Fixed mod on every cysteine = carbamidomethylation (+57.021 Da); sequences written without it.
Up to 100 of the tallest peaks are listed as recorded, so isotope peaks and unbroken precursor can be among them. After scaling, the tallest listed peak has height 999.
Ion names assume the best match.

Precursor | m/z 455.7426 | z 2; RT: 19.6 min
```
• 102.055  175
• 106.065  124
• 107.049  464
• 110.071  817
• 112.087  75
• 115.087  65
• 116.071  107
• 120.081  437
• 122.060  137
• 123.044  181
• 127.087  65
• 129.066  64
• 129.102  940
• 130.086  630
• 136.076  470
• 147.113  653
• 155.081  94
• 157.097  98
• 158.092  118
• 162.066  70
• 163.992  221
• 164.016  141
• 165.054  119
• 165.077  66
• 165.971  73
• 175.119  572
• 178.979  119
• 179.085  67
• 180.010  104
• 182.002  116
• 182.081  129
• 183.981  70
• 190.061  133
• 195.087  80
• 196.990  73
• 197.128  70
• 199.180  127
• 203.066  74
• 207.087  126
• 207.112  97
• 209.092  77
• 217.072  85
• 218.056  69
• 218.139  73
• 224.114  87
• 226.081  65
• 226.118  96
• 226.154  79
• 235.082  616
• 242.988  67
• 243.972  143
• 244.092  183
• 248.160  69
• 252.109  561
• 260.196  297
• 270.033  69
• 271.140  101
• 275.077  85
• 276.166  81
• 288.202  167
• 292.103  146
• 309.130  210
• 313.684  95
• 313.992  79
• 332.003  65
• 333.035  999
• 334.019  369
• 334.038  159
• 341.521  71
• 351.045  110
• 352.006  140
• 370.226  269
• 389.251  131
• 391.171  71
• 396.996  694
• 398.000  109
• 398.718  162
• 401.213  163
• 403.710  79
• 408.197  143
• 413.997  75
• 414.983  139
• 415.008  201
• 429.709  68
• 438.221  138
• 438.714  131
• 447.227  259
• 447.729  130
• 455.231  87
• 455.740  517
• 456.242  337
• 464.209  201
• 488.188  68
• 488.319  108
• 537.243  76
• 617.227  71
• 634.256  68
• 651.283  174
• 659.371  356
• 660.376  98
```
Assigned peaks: 147.113 -> y1, 260.196 -> y2, 659.371 -> y6, 398.718 -> y7(2+), 252.109 -> b2, 309.130 -> b3, 408.197 -> b4, 651.283 -> b6, 129.102 -> y1-H2O, 130.086 -> y1-NH3, 235.082 -> b2-NH3, 292.103 -> b3-NH3, 391.171 -> b4-NH3, 634.256 -> b6-NH3, 224.114 -> a2, 447.227 -> precursor-NH3(2+), 455.740 -> precursor(2+), 271.140 -> int(GVN), 456.242 -> int(VNEL), 102.055 -> imm E, 110.071 -> imm H, 447.729 -> precursor-NH3(2+) 13C, 660.376 -> y6 13C
Proposed peptide: NHGVNELK (very high)
Modifications: none
Chemical formula: C38H63N13O13
Theoretical neutral mass: 909.4668 Da
Matched intensity: 40%
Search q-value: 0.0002
Source protein: Ribosomal protein L15 (bma-rpl-15, A0A0J9Y8G1)
Position in protein: 86-93
Protein's organism: Brugia malayi
Measured neutral mass: 909.471 Da

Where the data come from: Sample: Brugia malayi. Sample conditions: material: microfilariae; time: microfilariae; treatment: PNGase F deglycosylation in 18O water; extract: total tryptic peptides (no enrichment). Enzyme used for proteolysis: trypsin. Spectra were recorded on Q Exactive using HCD fragmentation.